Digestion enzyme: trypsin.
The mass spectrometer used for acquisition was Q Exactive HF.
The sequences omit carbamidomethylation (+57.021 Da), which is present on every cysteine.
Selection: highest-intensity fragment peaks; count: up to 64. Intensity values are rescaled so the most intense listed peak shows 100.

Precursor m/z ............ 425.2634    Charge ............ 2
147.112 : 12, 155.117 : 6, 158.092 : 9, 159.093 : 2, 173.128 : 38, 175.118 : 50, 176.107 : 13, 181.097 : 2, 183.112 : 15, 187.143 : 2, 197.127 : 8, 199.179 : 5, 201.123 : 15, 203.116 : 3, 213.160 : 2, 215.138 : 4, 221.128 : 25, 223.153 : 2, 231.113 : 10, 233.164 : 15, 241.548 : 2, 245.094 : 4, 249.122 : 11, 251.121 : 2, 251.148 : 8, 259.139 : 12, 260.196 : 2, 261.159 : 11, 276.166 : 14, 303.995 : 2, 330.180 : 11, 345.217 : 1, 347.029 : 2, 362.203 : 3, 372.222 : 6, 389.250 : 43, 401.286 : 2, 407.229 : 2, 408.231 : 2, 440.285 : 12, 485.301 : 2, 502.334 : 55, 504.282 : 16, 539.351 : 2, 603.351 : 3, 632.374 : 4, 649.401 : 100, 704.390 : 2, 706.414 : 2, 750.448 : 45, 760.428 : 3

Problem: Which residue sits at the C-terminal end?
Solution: The residue is arginine (R).

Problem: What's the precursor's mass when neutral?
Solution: By the relation M = (m/z − 1.00728) × 2, M is 848.512 Da.

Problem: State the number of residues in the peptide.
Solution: It has 7 residues.

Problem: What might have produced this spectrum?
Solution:
1) VTFLITR	0.99

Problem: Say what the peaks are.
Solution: 158.092 [y1-NH3], 173.128 [a2], 175.118 [y1], 183.112 [b2-H2O], 187.143 [internal-IT-CO], 197.127 [internal-IT-H2O], 201.123 [b2], 215.138 [internal-IT], 221.128 [internal-TF-CO], 231.113 [internal-TF-H2O], 233.164 [internal-FL-CO], 249.122 [internal-TF], 259.139 [y2-NH3], 261.159 [internal-FL], 276.166 [y2], 330.180 [b3-H2O], 372.222 [y3-NH3], 389.250 [y3], 502.334 [y4], 632.374 [y5-NH3], 649.401 [y5], 750.448 [y6]

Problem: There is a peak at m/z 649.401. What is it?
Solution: The signal at m/z 649.401 is annotated y5: the last 5 residues (FLITR), charge 1+.

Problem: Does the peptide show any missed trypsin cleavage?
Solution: It has none.

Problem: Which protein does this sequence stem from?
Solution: Retrotransposon Gag-like protein 8A (RTL8A, Q9BWD3), residues 65 to 71 (not unique: other genes encoding it, 2).